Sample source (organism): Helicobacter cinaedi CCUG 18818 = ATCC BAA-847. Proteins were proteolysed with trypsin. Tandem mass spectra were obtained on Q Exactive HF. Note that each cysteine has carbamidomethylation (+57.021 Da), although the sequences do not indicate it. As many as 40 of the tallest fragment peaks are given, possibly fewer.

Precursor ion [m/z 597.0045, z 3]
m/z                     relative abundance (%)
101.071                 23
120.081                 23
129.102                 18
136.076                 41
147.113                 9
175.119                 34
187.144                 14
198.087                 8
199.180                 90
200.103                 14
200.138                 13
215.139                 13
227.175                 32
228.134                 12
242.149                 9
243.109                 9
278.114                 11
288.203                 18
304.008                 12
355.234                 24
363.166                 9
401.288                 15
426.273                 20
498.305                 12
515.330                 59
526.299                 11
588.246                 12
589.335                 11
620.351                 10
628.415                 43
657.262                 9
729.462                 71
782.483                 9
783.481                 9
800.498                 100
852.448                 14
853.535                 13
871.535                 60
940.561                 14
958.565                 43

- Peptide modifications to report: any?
  The answer is no.

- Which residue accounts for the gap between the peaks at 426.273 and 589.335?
  The gap amounts to 163.062; the matching residue is tyrosine (Y) at residue mass 163.063.

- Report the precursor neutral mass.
  1787.992 Da, calculated as (m/z − 1.00728) × 3.

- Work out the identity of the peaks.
  101.071 -> Q immonium, 136.076 -> Y immonium, 175.119 -> y1, 187.144 -> TL-CO internal, 199.180 -> a2, 200.103 -> QA internal, 200.138 -> LN-CO internal, 215.139 -> TL internal, 227.175 -> b2, 228.134 -> LN internal, 242.149 -> IQ internal, 243.109 -> NQ internal, 278.114 -> YN internal, 288.203 -> y2, 355.234 -> b3, 363.166 -> QAY internal, 401.288 -> y3, 426.273 -> b4, 498.305 -> y4-NH3, 515.330 -> y4, 589.335 -> b5, 628.415 -> y5, 729.462 -> y6, 782.483 -> y7-H2O, 783.481 -> y7-H2O isotope, 800.498 -> y7, 871.535 -> y8, 940.561 -> y9-H2O, 958.565 -> y9

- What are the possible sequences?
  LIQAYNQSAATLNLLR, probability 99%